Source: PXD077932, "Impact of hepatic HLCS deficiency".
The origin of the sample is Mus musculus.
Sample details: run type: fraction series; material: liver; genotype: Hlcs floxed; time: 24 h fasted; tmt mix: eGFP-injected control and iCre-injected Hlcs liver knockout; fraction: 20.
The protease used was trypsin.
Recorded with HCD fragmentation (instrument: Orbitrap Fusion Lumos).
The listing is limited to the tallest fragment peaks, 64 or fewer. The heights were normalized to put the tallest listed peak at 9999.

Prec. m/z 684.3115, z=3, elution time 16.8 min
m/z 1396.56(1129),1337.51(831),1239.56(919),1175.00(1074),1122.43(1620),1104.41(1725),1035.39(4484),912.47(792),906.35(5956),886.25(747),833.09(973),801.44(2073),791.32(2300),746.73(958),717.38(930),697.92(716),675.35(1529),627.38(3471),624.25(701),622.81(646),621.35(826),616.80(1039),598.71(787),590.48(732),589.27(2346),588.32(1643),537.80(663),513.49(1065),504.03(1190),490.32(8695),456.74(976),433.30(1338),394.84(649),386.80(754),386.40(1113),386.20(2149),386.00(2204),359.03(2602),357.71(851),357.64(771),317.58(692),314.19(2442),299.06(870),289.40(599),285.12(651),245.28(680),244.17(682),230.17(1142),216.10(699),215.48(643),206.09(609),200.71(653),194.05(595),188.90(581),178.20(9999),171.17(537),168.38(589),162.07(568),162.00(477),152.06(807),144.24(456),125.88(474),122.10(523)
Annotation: 433.30: y2 +GK[TMT6plex] | 490.32: y3 +G | 627.38: y4 +H | 314.19: y4(2+) | 357.71: y5(2+) +S | 801.44: y6 +S | 589.27: b3 +[TMT6plex]-DED | 791.32: b5 +SD | 906.35: b6 +D | 1035.39: b7 +E | 1122.43: b8 +S | 1337.51: b10 +QS | 912.47: y7-NH3 | 456.74: y7-NH3(2+) | 1104.41: b8-H2O | 216.10: SQ internal | 230.17: tag ion
First choice: [TMT6plex]-DEDSDDESQSSHGGK[TMT6plex] 0.99
Elemental formula: C75[13C]8H129N21[15N]2O37
Monoisotopic mass: 2049.9129 Da
Share of listed intensity explained: 45%
Protein's organism: Mus musculus
Neutral mass: 2049.913 Da
Residues whose order the peaks leave open: D1-D3, S4-D5, G14-K15